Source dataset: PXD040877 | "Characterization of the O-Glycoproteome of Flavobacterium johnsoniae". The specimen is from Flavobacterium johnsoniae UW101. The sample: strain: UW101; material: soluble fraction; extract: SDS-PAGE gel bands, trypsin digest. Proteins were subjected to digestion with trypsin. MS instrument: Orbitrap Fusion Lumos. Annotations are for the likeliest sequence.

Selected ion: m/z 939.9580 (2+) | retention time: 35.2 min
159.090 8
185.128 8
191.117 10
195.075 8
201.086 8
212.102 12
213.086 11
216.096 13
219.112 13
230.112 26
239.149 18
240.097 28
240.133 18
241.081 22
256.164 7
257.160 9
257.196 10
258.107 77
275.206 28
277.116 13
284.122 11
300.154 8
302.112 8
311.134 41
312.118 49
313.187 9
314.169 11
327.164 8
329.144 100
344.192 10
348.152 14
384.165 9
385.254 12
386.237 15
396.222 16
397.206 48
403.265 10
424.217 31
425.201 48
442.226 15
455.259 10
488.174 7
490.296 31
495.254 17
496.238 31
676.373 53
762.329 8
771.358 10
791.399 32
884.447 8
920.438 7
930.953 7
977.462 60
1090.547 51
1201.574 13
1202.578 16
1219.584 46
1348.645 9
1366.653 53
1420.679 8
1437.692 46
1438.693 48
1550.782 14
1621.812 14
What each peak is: y2 +KK = 275.206, y3 +Q = 403.265, y4 +S = 490.296, y5 +W = 676.373, y6 +D = 791.399, y7 +E = 920.438, y8 +G = 977.462, y9 +L = 1090.547, y10 +E = 1219.584, y11 +F = 1366.653, y12 +A = 1437.692, y13 +L = 1550.782, y14 +A = 1621.812, b2 +QE = 258.107, b3 +A = 329.144, b4 +L = 442.226, y2-H2O = 257.196, y3-H2O = 385.254, y3-NH3 = 386.237, y10-H2O = 1201.574, y11-H2O = 1348.645, b2-H2O = 240.097, b2-NH3 = 241.081, b3-H2O = 311.134, b3-NH3 = 312.118, b4-H2O = 424.217, b4-NH3 = 425.201, b5-H2O = 495.254, b5-NH3 = 496.238, b7-H2O = 771.358, b8-H2O = 884.447, a2 = 230.112, parent-H2O++ = 930.953, internal AL = 185.128, internal AF-CO = 191.117, internal EA = 201.086, internal SQ = 216.096, internal AF = 219.112, internal ALA = 256.164, internal QK = 257.160, internal FE = 277.116, internal ELG = 300.154, internal DW = 302.112, internal EAL = 314.169, internal SQK = 344.192, internal AFE = 348.152, internal GEDW = 488.174, imm W = 159.090, y10-H2O isotope = 1202.578, y12 isotope = 1438.693
Best match: QEALAFELGEDWSQKK
ID confidence: 99%
Molecular formula: C84H127N21O28 | Monoisotopic mass: 1877.9159 Da | Precursor error: -7.7 ppm | Matched intensity: 86% | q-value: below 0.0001 | From protein: HTH cro/C1-type domain-containing protein (Fjoh_2854, A5FFZ5) | Position in protein: 23-38 | Precursor neutral mass: 1877.901 Da